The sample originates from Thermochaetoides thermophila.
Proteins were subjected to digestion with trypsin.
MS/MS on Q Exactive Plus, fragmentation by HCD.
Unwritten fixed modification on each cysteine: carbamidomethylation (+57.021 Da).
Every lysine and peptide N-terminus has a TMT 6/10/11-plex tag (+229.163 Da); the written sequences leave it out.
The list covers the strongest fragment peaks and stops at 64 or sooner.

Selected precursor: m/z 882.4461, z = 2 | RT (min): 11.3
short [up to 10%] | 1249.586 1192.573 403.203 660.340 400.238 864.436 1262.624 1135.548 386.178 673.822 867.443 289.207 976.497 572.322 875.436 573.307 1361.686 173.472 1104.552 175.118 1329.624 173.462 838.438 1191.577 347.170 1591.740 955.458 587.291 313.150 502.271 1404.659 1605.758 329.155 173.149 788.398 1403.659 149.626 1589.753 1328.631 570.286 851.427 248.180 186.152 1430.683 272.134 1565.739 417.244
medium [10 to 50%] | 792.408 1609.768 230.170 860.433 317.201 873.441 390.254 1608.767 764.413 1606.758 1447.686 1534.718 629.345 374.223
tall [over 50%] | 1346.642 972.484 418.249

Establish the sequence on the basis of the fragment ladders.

The 2+ precursor at m/z 882.4461 corresponds to a neutral mass of 1762.878 Da.

Starting from water plus a proton (19.018), the y series reads from the C-terminus:
y1 175.118: +156.100 = R
y 403.203: +228.085 = a gap that may be M + P, or N + N (this step gives no order)
y 502.271: +99.068 = V
y 573.307: +71.036 = A
y 660.340: +87.033 = S
y 788.398: +128.058 = Q
y 875.436: +87.038 = S
y 972.484: +97.048 = P
y 1135.548: +163.064 = Y
y 1192.573: +57.025 = G
y 1249.586: +57.013 = G
y 1346.642: +97.056 = P
y 1447.686: +101.044 = T
Taking the last y ion from MH+ leaves 316.20 = S with the terminal +229.16

The b ions, taken from the N-terminus, build up from a proton (1.007):
b1 317.201: +316.194 = S with the terminal +229.16
b2 418.249: +101.048 = T
b4 572.322: +154.073 = a gap that may be G + P (this step gives no order)
b5 629.345: +57.023 = G
b6 792.408: +163.063 = Y
b8 976.497: +184.089 = a gap that may be P + S (this step gives no order)
b9 1104.552: +128.055 = Q
b10 1191.577: +87.025 = S
b11 1262.624: +71.047 = A
b12 1361.686: +99.062 = V

Partial sequence: STPGGYPSQSAV[gap 228.085]R.

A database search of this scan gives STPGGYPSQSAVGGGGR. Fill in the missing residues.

GGGG accounts for the 228.085 gap (calc. 228.086).
Total: 1762.880 Da calculated, 1762.878 Da from the precursor.

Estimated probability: 99%
Ions assigned: 175.12: y1, 230.17: whole tag, 272.13: y3-17, 289.21: a1, 313.15: PSQ internal, 317.20: b1, 329.16: y4-17, 386.18: y5-17, 390.25: a2, 400.24: b2-18, 403.20: y5, 418.25: b2, 502.27: y6, 570.29: PSQSAV internal, 572.32: b4, 573.31: y7, 629.35: b5, 660.34: y8, 673.82: y15^2+, 764.41: a6, 788.40: y9, 792.41: b6, 873.44: p-18^2+, 875.44: y10, 955.46: y11-17, 972.48: y11, 976.50: b8, 1104.55: b9, 1135.55: y12, 1191.58: b10, 1192.57: y13, 1249.59: y14, 1262.62: b11, 1328.63: y15-18, 1329.62: y15-17, 1346.64: y15, 1361.69: b12, 1447.69: y16